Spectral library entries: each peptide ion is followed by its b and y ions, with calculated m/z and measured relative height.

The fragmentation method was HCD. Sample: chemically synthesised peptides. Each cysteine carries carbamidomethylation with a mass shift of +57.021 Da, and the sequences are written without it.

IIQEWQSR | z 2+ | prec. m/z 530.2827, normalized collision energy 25
175.12 2 <y1>
227.18 40 <b2>
262.15 12 <y2>
288.65 3 <y4 2+>
353.17 1 <y5 2+>
355.23 14 <b3>
390.21 11 <y3>
417.20 32 <y6 2+>
473.74 15 <y7 2+>
484.28 5 <b4>
576.29 24 <y4>
670.36 1 <b5>
705.33 38 <y5>
798.41 1 <b6>
833.39 100 <y6>
885.45 1 <b7>
946.47 8 <y7>

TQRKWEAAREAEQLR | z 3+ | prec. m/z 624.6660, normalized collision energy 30
175.12 51 <y1>
230.11 10 <b2>
288.20 3 <y2>
350.70 2 <b5 2+>
386.21 12 <b3>
415.22 4 <b6 2+>
416.26 21 <y3>
450.74 6 <b7 2+>
451.25 6 <y7 2+>
486.26 5 <b8 2+>
486.76 5 <y8 2+>
514.31 4 <b4>
522.28 100 <y9 2+>
545.30 6 <y4>
564.31 17 <b9 2+>
586.80 7 <y10 2+>
616.34 19 <y5>
628.83 10 <b10 2+>
664.35 7 <b11 2+>
679.84 23 <y11 2+>
700.39 2 <b5>
728.87 36 <b12 2+>
743.89 41 <y12 2+>
745.38 18 <y6>
792.90 38 <b13 2+>
829.43 26 <b6>
849.44 25 <b14 2+>

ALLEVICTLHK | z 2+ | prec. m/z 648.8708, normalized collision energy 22
147.11 20 <y1>
185.13 34 <b2>
284.17 16 <y2>
298.21 25 <b3>
397.26 5 <y3>
427.26 29 <b4>
435.75 4 <y7 2+>
500.27 14 <y8 2+>
526.32 28 <b5>
556.81 100 <y9 2+>
613.35 7 <y10 2+>
639.41 4 <b6>
658.33 34 <y5>
771.42 58 <y6>
870.49 42 <y7>
999.53 38 <y8>
1013.57 3 <b9>
1112.61 19 <y9>
1150.63 11 <b10>

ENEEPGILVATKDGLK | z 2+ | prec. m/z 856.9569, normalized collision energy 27
147.11 8 <y1>
244.09 10 <b2>
260.20 3 <y2>
317.22 7 <y3>
373.14 15 <b3>
502.18 10 <b4>
560.34 3 <y5>
606.37 34 <y12 2+>
661.39 8 <y6>
670.89 4 <y13 2+>
732.43 17 <y7>
735.41 6 <y14 2+>
769.34 3 <b7>
831.49 16 <y8>
944.58 30 <y9>
981.49 4 <b9>
1114.68 6 <y11>
1211.74 100 <y12>
1340.78 7 <y13>
1396.70 4 <b13>

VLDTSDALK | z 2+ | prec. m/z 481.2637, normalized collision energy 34
147.11 12 <y1>
213.16 19 <b2>
260.20 16 <y2>
328.19 3 <b3>
331.23 18 <y3>
429.23 1 <b4>
446.26 8 <y4>
533.29 12 <y5>
634.34 32 <y6>
749.37 100 <y7>
862.45 35 <y8>

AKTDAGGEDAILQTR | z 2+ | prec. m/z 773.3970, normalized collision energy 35
175.12 21 <y1>
200.14 55 <b2>
276.17 14 <y2>
301.19 12 <b3>
404.23 17 <y3>
416.21 14 <b4>
487.25 18 <b5>
515.25 2 <b11 2+>
517.31 32 <y4>
544.27 2 <b6>
630.39 15 <y5>
701.43 81 <y6>
730.34 2 <b8>
737.88 13 <y14 2+>
816.46 33 <y7>
845.36 2 <b9>
945.50 14 <y8>
1002.52 36 <y9>
1029.48 2 <b11>
1059.54 100 <y10>
1130.58 82 <y11>
1245.61 60 <y12>
1346.65 87 <y13>

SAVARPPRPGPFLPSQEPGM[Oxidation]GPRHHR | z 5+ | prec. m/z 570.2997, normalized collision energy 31
159.08 3 <b2>
175.12 9 <y1>
258.14 1 <b3>
303.17 1 <y4 2+>
312.18 1 <y2>
354.18 18 <y9 3+>
380.21 1 <y6 2+>
411.90 1 <b12 3+>
418.25 1 <b8 2+>
449.24 1 <y3>
449.59 1 <b13 3+>
453.73 1 <y7 2+>
482.24 6 <y8 2+>
485.28 3 <b5>
501.24 16 <y13 3+>
510.96 2 <b15 3+>
530.76 93 <y9 2+>
538.94 1 <y14 3+>
595.29 19 <y10 2+>
596.66 1 <b17 3+>
617.35 54 <b12 2+>
659.32 13 <y11 2+>
673.89 100 <b13 2+>
702.83 13 <y12 2+>
751.36 13 <y13 2+>
765.93 16 <b15 2+>
829.96 17 <b16 2+>
894.48 5 <b17 2+>

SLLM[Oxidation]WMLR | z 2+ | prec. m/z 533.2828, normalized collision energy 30
175.12 16 <y1>
201.12 67 <b2>
288.20 17 <y2>
314.21 20 <b3>
376.68 11 <y5 2+>
419.24 24 <y3>
433.22 35 <y6 2+>
461.24 9 <b4>
489.77 3 <y7 2+>
605.32 100 <y4>
647.32 1 <b5>
752.36 83 <y5>
865.44 79 <y6>

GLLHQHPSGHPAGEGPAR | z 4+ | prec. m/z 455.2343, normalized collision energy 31
171.11 13 <b2>
175.12 12 <y1>
200.62 3 <y4 2+>
343.69 12 <b6 2+>
377.70 94 <y8 2+>
378.19 73 <y12 3+>
400.23 37 <y4>
512.25 53 <y15 3+>
518.25 19 <y11 2+>
529.27 8 <y5>
532.77 63 <b10 2+>
549.94 35 <y16 3+>
566.78 47 <y12 2+>
586.29 100 <y6>
635.31 7 <y13 2+>
657.33 48 <y7>
686.37 22 <b6>
738.36 6 <b15 2+>
754.38 43 <y8>
927.48 10 <b9>

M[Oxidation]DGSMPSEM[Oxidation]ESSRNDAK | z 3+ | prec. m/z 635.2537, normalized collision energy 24
147.11 1 <y1>
218.15 5 <y2>
263.07 5 <b2>
320.09 1 <b3>
407.12 2 <b4>
538.16 1 <b5>
635.27 100 <y11 2+>
683.80 16 <y12 2+>
749.32 6 <y13 2+>
792.84 3 <y14 2+>
821.35 14 <y15 2+>
843.81 4 <b15 2+>
878.86 7 <y16 2+>

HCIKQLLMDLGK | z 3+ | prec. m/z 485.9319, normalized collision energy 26
147.11 34 <y1>
204.13 28 <y2>
298.10 38 <b2>
317.22 71 <y3>
334.17 29 <b5 2+>
390.71 46 <b6 2+>
411.18 33 <b3>
432.25 22 <y4>
447.25 21 <b7 2+>
459.26 7 <y8 2+>
539.28 42 <b4>
563.29 100 <y5>
570.29 62 <b9 2+>
659.86 44 <y11 2+>
667.33 6 <b5>
676.37 91 <y6>
780.42 6 <b6>
789.45 59 <y7>